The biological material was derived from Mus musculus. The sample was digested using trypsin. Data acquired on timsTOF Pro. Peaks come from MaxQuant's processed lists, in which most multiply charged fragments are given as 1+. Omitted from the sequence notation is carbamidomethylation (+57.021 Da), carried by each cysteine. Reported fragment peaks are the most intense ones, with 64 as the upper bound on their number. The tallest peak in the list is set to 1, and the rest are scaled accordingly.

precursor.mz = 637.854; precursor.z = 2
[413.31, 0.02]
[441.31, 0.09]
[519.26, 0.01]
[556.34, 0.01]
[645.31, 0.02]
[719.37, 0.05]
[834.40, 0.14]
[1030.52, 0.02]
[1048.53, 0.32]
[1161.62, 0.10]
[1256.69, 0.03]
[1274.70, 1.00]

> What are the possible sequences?
LLK[hydroxyisobutyryl]DSLDAWK
Estimated confidence: 0.90

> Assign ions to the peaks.
413.31: a3; 441.31: b3; 519.26: y4; 556.34: b4; 719.37: y6; 834.40: y7; 1030.52: y8-H2O; 1048.53: y8; 1161.62: y9; 1274.70: prec

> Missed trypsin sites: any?
There are none.

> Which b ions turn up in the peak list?
b3 and b4.

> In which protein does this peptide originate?
DnaJ heat shock protein family (Hsp40) member C13 (Dnajc13, D4AFX7), residues 1283 to 1292.

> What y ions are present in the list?
y4, y6, y7, y8 and y9.